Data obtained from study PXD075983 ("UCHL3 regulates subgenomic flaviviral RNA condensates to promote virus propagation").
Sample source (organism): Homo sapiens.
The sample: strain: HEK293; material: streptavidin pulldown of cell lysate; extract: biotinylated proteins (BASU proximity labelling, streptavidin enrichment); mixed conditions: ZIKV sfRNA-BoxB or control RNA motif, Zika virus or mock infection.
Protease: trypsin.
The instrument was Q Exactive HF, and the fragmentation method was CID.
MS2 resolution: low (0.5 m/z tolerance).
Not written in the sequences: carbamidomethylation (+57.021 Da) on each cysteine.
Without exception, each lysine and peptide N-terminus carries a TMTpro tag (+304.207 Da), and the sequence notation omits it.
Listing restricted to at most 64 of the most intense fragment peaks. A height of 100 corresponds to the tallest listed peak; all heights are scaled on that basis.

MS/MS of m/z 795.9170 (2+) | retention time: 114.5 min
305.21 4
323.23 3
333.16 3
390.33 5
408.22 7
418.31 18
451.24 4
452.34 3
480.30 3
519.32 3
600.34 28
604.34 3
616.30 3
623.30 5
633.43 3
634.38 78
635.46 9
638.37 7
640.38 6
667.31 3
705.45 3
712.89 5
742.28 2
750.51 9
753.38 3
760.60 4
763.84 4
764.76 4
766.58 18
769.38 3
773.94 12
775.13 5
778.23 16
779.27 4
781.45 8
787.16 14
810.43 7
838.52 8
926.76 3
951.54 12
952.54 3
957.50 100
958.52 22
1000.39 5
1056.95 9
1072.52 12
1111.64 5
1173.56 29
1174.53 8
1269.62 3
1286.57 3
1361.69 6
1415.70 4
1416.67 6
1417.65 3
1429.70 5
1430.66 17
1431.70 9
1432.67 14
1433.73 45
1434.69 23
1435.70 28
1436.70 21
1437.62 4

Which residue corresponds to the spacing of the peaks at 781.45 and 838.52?
The gap comes to 57.07. The residue that fits is glycine (G), residue mass 57.02.

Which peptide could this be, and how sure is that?
LTDFGLCTGFR (secure)

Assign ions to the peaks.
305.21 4 y2-NH3+
323.23 3 n/a
333.16 3 n/a
390.33 5 a1+
408.22 7 n/a
418.31 18 b1+
451.24 4 n/a
452.34 3 n/a
480.30 3 y4+
519.32 3 b2+
600.34 28 n/a
604.34 3 n/a
616.30 3 b3-H2O+
623.30 5 y5-NH3+
633.43 3 n/a
634.38 78 b3+
635.46 9 b3+ isotope
638.37 7 n/a
640.38 6 y5+
667.31 3 n/a
705.45 3 n/a
712.89 5 n/a
742.28 2 n/a
750.51 9 n/a
753.38 3 n/a
760.60 4 n/a
763.84 4 n/a
764.76 4 n/a
766.58 18 n/a
769.38 3 n/a
773.94 12 n/a
775.13 5 n/a
778.23 16 n/a
779.27 4 n/a
781.45 8 b4+
787.16 14 parent-H2O++
810.43 7 n/a
838.52 8 b5+
926.76 3 n/a
951.54 12 b6+
952.54 3 b6+ isotope
957.50 100 y8+
958.52 22 y8+ isotope
1000.39 5 n/a
1056.95 9 n/a
1072.52 12 y9+
1111.64 5 b7+
1173.56 29 y10+
1174.53 8 y10+ isotope
1269.62 3 b9+
1286.57 3 n/a
1361.69 6 n/a
1415.70 4 n/a
1416.67 6 b10+
1417.65 3 b10+ isotope
1429.70 5 n/a
1430.66 17 n/a
1431.70 9 n/a
1432.67 14 n/a
1433.73 45 n/a
1434.69 23 n/a
1435.70 28 n/a
1436.70 21 n/a
1437.62 4 n/a

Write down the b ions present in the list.
b1, b2, b3, b4, b5, b6, b7, b9 and b10.

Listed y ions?
y4, y5, y8, y9 and y10.

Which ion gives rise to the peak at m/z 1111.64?
mz=1111.64; ion=b7+; description=the first 7 residues (LTDFGLC), charge 1+

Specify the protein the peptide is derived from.
Serine/threonine-protein kinase LATS1 (LATS1, O95835), residues 844 to 854 (shared; other genes: 1).